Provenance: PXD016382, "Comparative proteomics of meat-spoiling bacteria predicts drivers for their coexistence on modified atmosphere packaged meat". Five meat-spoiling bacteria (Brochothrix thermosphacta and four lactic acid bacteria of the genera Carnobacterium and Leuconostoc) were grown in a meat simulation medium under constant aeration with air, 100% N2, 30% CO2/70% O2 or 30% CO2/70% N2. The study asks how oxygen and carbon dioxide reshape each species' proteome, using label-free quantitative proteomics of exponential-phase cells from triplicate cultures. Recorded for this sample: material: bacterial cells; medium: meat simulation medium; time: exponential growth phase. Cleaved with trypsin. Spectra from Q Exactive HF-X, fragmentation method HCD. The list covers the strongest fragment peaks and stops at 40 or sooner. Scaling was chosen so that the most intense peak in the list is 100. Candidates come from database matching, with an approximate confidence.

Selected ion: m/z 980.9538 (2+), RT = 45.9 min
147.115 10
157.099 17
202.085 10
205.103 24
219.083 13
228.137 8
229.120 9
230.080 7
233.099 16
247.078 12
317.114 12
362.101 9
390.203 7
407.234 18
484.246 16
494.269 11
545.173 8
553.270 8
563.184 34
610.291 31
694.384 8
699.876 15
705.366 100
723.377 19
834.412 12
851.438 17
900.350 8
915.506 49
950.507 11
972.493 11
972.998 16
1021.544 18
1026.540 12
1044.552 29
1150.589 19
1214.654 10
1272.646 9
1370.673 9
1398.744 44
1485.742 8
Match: DMDNSPSGIEPIPNSPYK
Confidence in the match: 0.90
PTMs: none | Molecular formula: C84H129N21O31S | Cleavages seen: 9 of 17 | From protein: ABC transporter ATP-binding protein (RAK27_01380, A0AAW9JUH4) | Taxon: Carnobacterium maltaromaticum | Residues whose order the peaks leave open: D1-M2, D3-S5, P6-S7, G8-I9, P11-I12, P13-N14, P16-Y17
Peak identities: y1 147.115, int NS 202.085, a2 219.083, int DN 230.080, b2 247.078, int DNS 317.114, y3-NH3 390.203, y3 407.234, int PSGIE 484.246, y4 494.269, b5-H2O 545.173, b5 563.184, y13^2 699.876, y6 705.366, b9-NH3 900.350, y8 915.506, y9-H2O 1026.540, y9 1044.552, y11 1214.654, y13 1398.744